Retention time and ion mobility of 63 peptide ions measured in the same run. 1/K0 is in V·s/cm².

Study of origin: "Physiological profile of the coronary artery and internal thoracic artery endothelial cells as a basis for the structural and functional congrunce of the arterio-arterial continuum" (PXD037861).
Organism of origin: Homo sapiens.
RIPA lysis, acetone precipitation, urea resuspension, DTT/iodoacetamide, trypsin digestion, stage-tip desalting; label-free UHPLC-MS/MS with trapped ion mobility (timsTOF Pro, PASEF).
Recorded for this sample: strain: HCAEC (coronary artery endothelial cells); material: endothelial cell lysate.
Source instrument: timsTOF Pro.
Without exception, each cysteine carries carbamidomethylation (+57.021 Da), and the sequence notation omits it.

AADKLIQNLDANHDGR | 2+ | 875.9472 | 15.3 min | 1.142
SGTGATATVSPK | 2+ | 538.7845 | 7.5 min | 0.911
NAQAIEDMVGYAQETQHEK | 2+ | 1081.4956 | 26.1 min | 1.266
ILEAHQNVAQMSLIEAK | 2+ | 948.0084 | 22.7 min | 1.197
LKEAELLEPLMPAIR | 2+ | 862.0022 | 33.6 min | 1.140
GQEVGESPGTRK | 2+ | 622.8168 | 8.9 min | 0.959
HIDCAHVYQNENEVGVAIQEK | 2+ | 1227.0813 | 18.0 min | 1.269
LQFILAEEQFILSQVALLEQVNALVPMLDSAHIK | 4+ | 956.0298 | 47.5 min | 1.185
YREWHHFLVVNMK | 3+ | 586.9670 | 20.8 min | 0.882
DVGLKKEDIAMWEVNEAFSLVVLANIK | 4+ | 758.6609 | 46.9 min | 1.008
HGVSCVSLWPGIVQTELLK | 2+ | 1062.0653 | 37.4 min | 1.249
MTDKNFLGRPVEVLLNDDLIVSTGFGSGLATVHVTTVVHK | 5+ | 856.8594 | 41.5 min | 1.087
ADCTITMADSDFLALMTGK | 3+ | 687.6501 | 42.8 min | 0.948
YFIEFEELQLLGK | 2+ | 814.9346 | 41.3 min | 1.084
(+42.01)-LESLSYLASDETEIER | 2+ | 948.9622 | 32.6 min | 1.167
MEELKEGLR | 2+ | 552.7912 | 11.8 min | 0.915
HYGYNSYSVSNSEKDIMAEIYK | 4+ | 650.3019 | 28.2 min | 0.927
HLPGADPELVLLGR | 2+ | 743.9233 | 28.8 min | 1.098
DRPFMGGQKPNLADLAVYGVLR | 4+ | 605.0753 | 34.9 min | 0.928
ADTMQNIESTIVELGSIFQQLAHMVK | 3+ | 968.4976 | 47.8 min | 1.182
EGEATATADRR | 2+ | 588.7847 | 6.1 min | 0.908
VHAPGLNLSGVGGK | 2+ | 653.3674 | 18.1 min | 0.970
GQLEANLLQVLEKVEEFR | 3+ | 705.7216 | 46.7 min | 0.968
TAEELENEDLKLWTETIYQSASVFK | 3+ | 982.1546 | 46.3 min | 1.167
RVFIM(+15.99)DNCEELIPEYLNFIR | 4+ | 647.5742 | 36.2 min | 0.939
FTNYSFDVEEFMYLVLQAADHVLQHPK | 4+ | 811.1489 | 47.5 min | 1.010
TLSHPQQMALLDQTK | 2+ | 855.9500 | 19.0 min | 1.111
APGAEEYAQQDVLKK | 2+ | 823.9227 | 15.2 min | 1.095
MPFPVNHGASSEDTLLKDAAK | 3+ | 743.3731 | 22.9 min | 1.024
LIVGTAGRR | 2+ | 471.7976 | 9.1 min | 0.869
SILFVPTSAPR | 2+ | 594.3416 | 26.7 min | 0.905
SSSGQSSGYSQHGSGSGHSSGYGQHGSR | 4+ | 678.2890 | 6.1 min | 0.913
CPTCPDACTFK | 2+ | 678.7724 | 12.7 min | 0.970
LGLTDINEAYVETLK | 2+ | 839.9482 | 33.1 min | 1.112
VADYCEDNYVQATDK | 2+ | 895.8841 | 15.5 min | 1.092
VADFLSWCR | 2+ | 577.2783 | 29.1 min | 0.883
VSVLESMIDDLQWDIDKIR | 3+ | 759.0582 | 47.0 min | 1.002
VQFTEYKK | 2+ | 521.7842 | 10.5 min | 0.879
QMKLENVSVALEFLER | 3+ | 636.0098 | 38.0 min | 0.941
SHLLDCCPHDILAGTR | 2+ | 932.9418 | 20.2 min | 1.137
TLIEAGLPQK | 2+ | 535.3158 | 18.8 min | 0.863
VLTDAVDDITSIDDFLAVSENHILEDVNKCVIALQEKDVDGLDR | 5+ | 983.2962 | 47.0 min | 1.158
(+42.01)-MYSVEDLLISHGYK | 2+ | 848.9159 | 40.2 min | 1.149
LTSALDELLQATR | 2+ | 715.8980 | 36.2 min | 1.004
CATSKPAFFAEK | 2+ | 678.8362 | 14.2 min | 1.014
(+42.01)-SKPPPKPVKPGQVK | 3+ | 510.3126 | 7.7 min | 0.863
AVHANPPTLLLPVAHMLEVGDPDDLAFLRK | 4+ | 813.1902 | 42.3 min | 1.052
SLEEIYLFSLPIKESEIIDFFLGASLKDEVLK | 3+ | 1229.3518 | 47.2 min | 1.274
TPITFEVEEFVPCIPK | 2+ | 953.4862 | 40.8 min | 1.165
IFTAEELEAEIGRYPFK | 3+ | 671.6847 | 37.3 min | 0.952
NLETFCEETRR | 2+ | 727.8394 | 14.2 min | 1.016
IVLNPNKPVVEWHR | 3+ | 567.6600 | 20.6 min | 0.888
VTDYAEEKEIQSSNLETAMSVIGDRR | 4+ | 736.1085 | 29.8 min | 0.989
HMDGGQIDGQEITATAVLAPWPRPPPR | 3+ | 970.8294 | 31.1 min | 1.194
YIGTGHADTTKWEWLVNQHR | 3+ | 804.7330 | 24.5 min | 1.026
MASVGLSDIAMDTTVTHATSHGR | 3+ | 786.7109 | 24.6 min | 1.036
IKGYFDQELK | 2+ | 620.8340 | 17.5 min | 1.000
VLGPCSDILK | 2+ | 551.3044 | 21.0 min | 0.903
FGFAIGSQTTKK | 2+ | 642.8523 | 18.1 min | 1.004
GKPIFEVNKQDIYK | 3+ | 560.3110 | 17.9 min | 0.859
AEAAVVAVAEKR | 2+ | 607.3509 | 12.7 min | 0.989
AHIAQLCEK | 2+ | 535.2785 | 9.0 min | 0.877
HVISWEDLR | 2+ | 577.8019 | 22.5 min | 0.934